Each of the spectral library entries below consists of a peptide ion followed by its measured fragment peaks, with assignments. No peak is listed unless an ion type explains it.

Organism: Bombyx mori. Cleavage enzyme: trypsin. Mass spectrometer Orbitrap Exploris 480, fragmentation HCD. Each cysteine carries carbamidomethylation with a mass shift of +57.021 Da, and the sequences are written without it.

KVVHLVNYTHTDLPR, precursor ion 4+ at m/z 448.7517
175.12  48 (y1), 224.14  29 (b4-NH3^2), 255.15  25 (y2-NH3), 272.17  39 (y2),
310.21  13 (b3-NH3), 336.20  25 (internal-VVH), 360.69  27 (y6-H2O^2), 369.70  37 (y6^2),
385.26  90 (y3), 387.24  14 (b7-NH3^2), 411.21  20 (y7-H2O^2), 420.23  34 (y7^2),
464.30  54 (b4), 489.26  13 (y12^3), 500.28  44 (y4), 501.75  14 (y8^2),
550.26  14 (y9-NH3^2), 558.78  31 (y9^2), 577.39  13 (b5), 601.33  100 (y5),
608.30  23 (y10^2), 664.86  12 (y11^2), 695.36  11 (b12-H2O^2), 720.38  18 (y6-H2O),
724.37  12 (y12-H2O^2), 733.39  73 (y12^2), 738.39  56 (y6), 839.44  42 (y7),
1002.50  12 (y8), 1116.53  13 (y9)
How sure: 0.99

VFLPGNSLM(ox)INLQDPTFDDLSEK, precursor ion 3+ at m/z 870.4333
183.11  4 (internal-SL-H2O), 185.09  3 (internal-DP-CO), 199.11  7 (internal-PT), 200.14  10 (internal-IN-CO),
201.12  4 (internal-SL), 213.09  3 (internal-DP), 219.15  74 (a2), 228.13  11 (internal-IN),
233.13  3 (internal-LM(ox)-CO), 242.15  4 (internal-LQ), 244.09  9 (internal-QD), 247.14  100 (b2),
258.15  5 (y2-H2O), 261.13  4 (internal-LM(ox)), 269.13  11 (internal-PGN), 276.16  4 (y2),
357.18  5 (internal-LQD), 360.23  13 (b3), 363.19  14 (y3), 375.17  4 (internal-M(ox)IN),
461.20  6 (internal-DPTF), 469.24  7 (internal-PGNSL), 471.22  3 (internal-NLQD), 476.27  13 (y4),
488.26  5 (internal-LM(ox)IN), 526.25  13 (y9^2), 576.23  9 (internal-PTFDD), 591.30  14 (y5),
616.28  15 (internal-PGNSLM(ox)), 689.31  5 (internal-PTFDDL), 706.32  14 (y6), 811.43  3 (b8-NH3),
853.39  18 (y7), 936.43  3 (y8-H2O), 954.44  14 (y8), 975.50  7 (b9),
1033.50  8 (y9-H2O), 1034.48  4 (y9-NH3), 1051.50  76 (y9), 1088.58  3 (b10),
1125.54  3 (y20^2), 1148.51  4 (y10-H2O), 1166.52  31 (y10), 1276.57  4 (y11-H2O),
1277.56  13 (y11-NH3), 1294.59  11 (y11), 1407.67  7 (y12)
How sure: 0.99

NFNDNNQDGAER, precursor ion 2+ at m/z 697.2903
158.09  2 (y1-NH3), 175.12  33 (y1), 230.08  4 (internal-ND), 234.12  100 (a2),
245.09  12 (b2-NH3), 262.12  32 (b2), 286.15  4 (y2-H2O), 304.16  15 (y2),
344.12  3 (internal-NDN), 359.13  10 (b3-NH3), 375.20  7 (y3), 376.16  3 (b3),
377.15  3 (internal-FND), 414.21  2 (y4-H2O), 432.22  60 (y4), 474.16  4 (b4-NH3),
491.19  2 (b4), 529.24  3 (y5-H2O), 547.25  31 (y5), 588.21  3 (b5-NH3),
658.28  8 (y6-NH3), 675.31  23 (y6), 772.33  8 (y7-NH3), 789.35  24 (y7),
886.36  8 (y8-NH3), 903.39  32 (y8), 1000.41  4 (y9-H2O), 1001.40  10 (y9-NH3),
1018.42  41 (y9), 1114.45  4 (y10-H2O), 1115.44  23 (y10-NH3), 1132.46  65 (y10)
How sure: 0.99

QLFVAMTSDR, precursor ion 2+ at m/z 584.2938
158.09  16 (y1-NH3), 175.12  100 (y1), 214.16  55 (a2), 224.14  30 (b2-H2O),
242.15  35 (b2), 372.19  20 (b3-NH3), 389.22  15 (b3), 478.23  18 (y4),
575.29  19 (precursor-H2O^2), 609.26  36 (y5), 680.30  85 (y6), 779.37  54 (y7),
926.44  95 (y8)
How sure: 0.99

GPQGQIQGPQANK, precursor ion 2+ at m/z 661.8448
147.11  53 (y1), 155.08  48 (b2), 244.13  16 (y2-NH3), 255.15  10 (a3),
261.16  37 (y2), 265.13  15 (b3-H2O), 283.14  39 (b3), 297.16  8 (internal-PQA),
323.14  8 (b4-NH3), 332.19  27 (y3), 340.16  17 (b4), 411.20  22 (internal-PQGQ),
450.21  7 (b5-H2O), 451.19  21 (b5-NH3), 468.22  21 (b5), 524.29  15 (internal-PQGQI),
553.31  12 (a6), 557.31  36 (y5), 564.28  10 (b6-NH3), 581.31  18 (b6),
597.30  13 (y6-NH3), 614.33  100 (y6), 692.34  8 (b7-NH3), 709.37  12 (b7),
725.36  52 (y7-NH3), 742.39  34 (y7), 855.47  61 (y8), 966.51  12 (y9-NH3),
983.52  17 (y9), 1023.53  14 (y10-NH3), 1040.55  75 (y10), 1151.58  19 (y11-NH3),
1168.61  19 (y11)
How sure: 0.99

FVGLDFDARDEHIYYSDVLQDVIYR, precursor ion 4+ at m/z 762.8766
219.15  43 (a2), 247.14  13 (b2), 338.18  10 (y2), 357.18  8 (internal-LQD),
388.21  8 (y6-H2O^2), 451.27  16 (y3), 550.34  19 (y4), 648.35  10 (y5-NH3),
665.37  36 (y5), 701.83  13 (b12^2), 758.37  12 (b13^2), 776.39  13 (y6-NH3),
793.42  44 (y6), 839.91  9 (b14^2), 883.45  19 (y14-H2O^2), 906.52  24 (y7),
1022.46  25 (b17^2), 1128.54  7 (b19^2), 1183.57  100 (b20-H2O^2), 1265.57  7 (b11),
1370.70  11 (y11)
How sure: 0.99